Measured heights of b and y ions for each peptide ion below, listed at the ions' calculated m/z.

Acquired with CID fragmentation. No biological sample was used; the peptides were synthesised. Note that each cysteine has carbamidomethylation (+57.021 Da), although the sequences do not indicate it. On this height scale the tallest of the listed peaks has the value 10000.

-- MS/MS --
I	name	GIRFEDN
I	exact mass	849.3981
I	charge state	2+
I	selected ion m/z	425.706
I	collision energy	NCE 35
mass	RA	Ion
133.061	2500	y1+
171.113	1899	b2+
237.645	100	b4++
248.088	2600	y2+
302.166	300	b5++
327.214	4199	b3+
340.654	700	y5++
359.680	1801	b6++
377.130	400	y3+
397.196	3899	y6++
474.282	1700	b4+
524.199	4299	y4+
603.325	7798	b5+
680.300	4600	y5+
718.352	10000	b6+

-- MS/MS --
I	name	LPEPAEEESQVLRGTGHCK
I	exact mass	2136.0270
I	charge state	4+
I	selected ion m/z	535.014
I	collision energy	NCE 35
mass	RA	Ion
201.429	170	y5+++
211.144	508	b2+
307.143	339	y2+
340.187	1694	b3+
343.187	339	y9+++
385.873	508	y10+++
408.201	1526	y7++
414.884	3728	y11+++
437.239	508	b4+
444.202	339	y3+
457.898	678	y12+++
464.743	8643	y8++
501.224	1356	y4+
508.277	3389	b5+
514.277	7798	y9++
567.606	339	y15+++
578.306	6611	y10++
599.956	4407	y16+++
602.271	339	y5+
610.971	678	b17+++
621.822	7290	y11++
637.319	7964	b6+
642.971	1526	y17+++
659.293	847	y6+
664.314	508	b18+++
675.322	10000	y18+++
686.344	6440	y12++
750.865	3052	y13++
766.362	3389	b7+
768.389	508	b14++
815.394	508	y7+
895.404	2542	b8+
899.431	1356	y16++
963.952	339	y17++
982.436	339	b9+
1110.495	847	b10+

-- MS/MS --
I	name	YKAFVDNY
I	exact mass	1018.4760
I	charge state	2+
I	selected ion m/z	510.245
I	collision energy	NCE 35
mass	RA	Ion
182.081	6421	y1+
292.166	1473	b2+
296.124	3157	y2+
362.687	211	b6++
363.203	211	b3+
411.151	8843	y3+
419.708	4421	b7++
428.714	632	y7++
510.271	211	b4+
609.340	7998	b5+
657.288	211	y5+
724.366	6421	b6+
728.325	105	y6+
838.409	10000	b7+
856.420	1263	y7+

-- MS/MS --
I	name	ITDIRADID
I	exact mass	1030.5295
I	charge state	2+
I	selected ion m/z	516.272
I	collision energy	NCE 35
mass	RA	Ion
215.139	2900	b2+
247.129	1100	y2+
300.179	400	b5++
330.166	800	b3+
362.156	200	y3+
393.211	1700	b7++
409.206	400	y7++
433.193	600	y4+
443.250	900	b4+
449.753	8301	b8++
459.730	800	y8++
589.294	2000	y5+
599.351	1300	b5+
670.388	600	b6+
702.378	1600	y6+
785.415	5698	b7+
817.405	10000	y7+
898.499	2600	b8+
918.453	2500	y8+

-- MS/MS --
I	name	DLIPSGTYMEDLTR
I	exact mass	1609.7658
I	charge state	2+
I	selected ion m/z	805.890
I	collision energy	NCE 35
mass	RA	Ion
342.202	400	b3+
635.293	10000	y11++
691.835	800	y12++
764.361	100	y6+
927.424	100	y7+
1269.578	2500	y11+

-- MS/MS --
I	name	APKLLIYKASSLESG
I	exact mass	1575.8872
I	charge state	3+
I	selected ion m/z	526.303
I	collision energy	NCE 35
mass	RA	Ion
163.071	400	y2+
169.097	100	b2+
292.114	300	y3+
400.257	100	b7++
405.198	100	y4+
464.305	200	b8++
471.232	200	y9++
492.230	900	y5+
499.823	300	b9++
543.340	1400	b10++
586.856	600	b11++
636.444	400	b6+
643.398	1500	b12++
650.299	300	y7+
707.919	10000	b13++
751.435	500	b14++
799.508	200	b7+

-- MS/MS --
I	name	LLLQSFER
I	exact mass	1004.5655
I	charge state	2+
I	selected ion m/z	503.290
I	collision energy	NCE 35
mass	RA	Ion
175.119	300	y1+
227.175	3799	b2+
304.162	400	y2+
333.664	100	y5++
340.259	1100	b3+
390.206	3999	y6++
446.748	800	y7++
451.230	1100	y3+
468.318	1100	b4+
538.262	3899	y4+
555.350	500	b5+
666.321	4299	y5+
702.419	200	b6+
779.405	10000	y6+
831.461	300	b7+
892.489	500	y7+

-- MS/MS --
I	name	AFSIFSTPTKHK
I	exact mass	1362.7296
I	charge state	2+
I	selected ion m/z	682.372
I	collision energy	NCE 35
mass	RA	Ion
219.113	1100	b2+
284.172	2400	y2+
306.145	2100	b3+
356.211	900	y6++
399.727	300	y7++
412.267	600	y3+
419.229	1300	b4+
473.261	400	y8++
513.314	400	y4+
529.803	1700	y9++
540.790	400	b10++
566.297	1000	b5+
573.319	5898	y10++
609.319	2000	b11++
610.367	6299	y5+
646.854	1200	y11++
653.329	700	b6+
711.415	3501	y6+
754.377	600	b7+
798.447	8101	y7+
851.430	100	b8+
945.515	10000	y8+
952.477	200	b9+
1058.599	700	y9+
1080.572	1500	b10+
1145.631	1300	y10+
1217.631	500	b11+

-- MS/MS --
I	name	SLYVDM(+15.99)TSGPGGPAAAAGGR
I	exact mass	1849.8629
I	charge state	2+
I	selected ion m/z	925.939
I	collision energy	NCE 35
mass	RA	Ion
289.162	1100	y3+
360.199	1600	y4+
364.187	700	b3+
431.236	3101	y5+
463.255	300	b4+
502.273	2600	y6+
573.310	200	y7+
578.282	500	b5+
637.301	200	y15++
670.363	4099	y8+
694.815	600	y16++
725.317	700	b6+
727.385	3799	y9+
744.349	1899	y17++
784.406	700	y10+
826.365	6201	b7+
881.459	10000	y11+
882.423	1899	y19++
913.397	1400	b8+
938.480	8901	y12+
970.419	1300	b9+
1025.512	6201	y13+
1067.471	200	b10+
1124.493	900	b11+
1126.560	3101	y14+
1181.514	1600	b12+
1273.595	2000	y15+
1349.604	1200	b14+
1388.622	3601	y16+
1420.641	2400	b15+
1487.691	400	y17+
1491.678	2200	b16+
1562.716	2200	b17+
1619.737	600	b18+
1676.758	400	b19+

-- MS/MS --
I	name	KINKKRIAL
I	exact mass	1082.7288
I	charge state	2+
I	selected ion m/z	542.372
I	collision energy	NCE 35
mass	RA	Ion
203.139	235	y2+
242.186	353	b2+
242.666	471	b4++
356.229	1294	b3+
384.764	235	b6++
421.782	5884	y7++
441.306	1059	b7++
472.324	2942	y4+
476.824	9175	b8++
478.324	10000	y8++
484.324	2705	b4+
600.419	6001	y5+
612.419	471	b5+
728.514	2354	y6+
768.520	235	b6+
842.557	8940	y7+
955.641	2235	y8+

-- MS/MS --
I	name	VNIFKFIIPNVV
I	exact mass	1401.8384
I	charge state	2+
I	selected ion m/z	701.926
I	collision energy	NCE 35
mass	RA	Ion
214.119	200	b2+
327.203	400	b3+
428.250	6602	y4+
474.271	200	b4+
538.829	100	y9++
541.334	3401	y5+
593.853	500	b10++
595.371	200	y10++
602.366	400	b5+
643.387	3101	b11++
652.392	100	y11++
654.419	200	y6+
801.487	300	y7+
862.519	3899	b7+
929.582	300	y8+
975.603	10000	b8+
1072.655	300	b9+
1076.650	1000	y9+
1186.698	100	b10+
1189.734	900	y10+

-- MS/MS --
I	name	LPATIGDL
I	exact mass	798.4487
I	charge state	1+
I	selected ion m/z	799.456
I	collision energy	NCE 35
mass	RA	Ion
282.181	400	b3+
304.150	300	y3+
383.229	2800	b4+
417.234	400	y4+
496.313	3899	b5+
518.282	1801	y5+
553.334	1200	b6+
589.319	500	y6+
668.361	10000	b7+
686.372	3899	y7+

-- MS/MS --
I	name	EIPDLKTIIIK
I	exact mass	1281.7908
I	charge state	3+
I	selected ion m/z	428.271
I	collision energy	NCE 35
mass	RA	Ion
340.187	122	b3+
358.257	976	y6++
373.281	732	y3+
414.799	976	y7++
455.214	122	b4+
472.313	1464	y8++
512.308	122	b9++
520.839	10000	y9++

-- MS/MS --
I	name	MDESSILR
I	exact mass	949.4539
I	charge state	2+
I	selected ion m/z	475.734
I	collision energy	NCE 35
mass	RA	Ion
175.119	1000	y1+
244.663	500	y4++
247.075	4800	b2+
288.203	1899	y2+
352.701	200	y6++
376.117	2700	b3+
401.287	1600	y3+
410.214	100	y7++
463.149	1100	b4+
488.319	3501	y4+
550.181	300	b5+
575.351	5601	y5+
663.265	300	b6+
704.394	10000	y6+
776.349	400	b7+
819.421	6899	y7+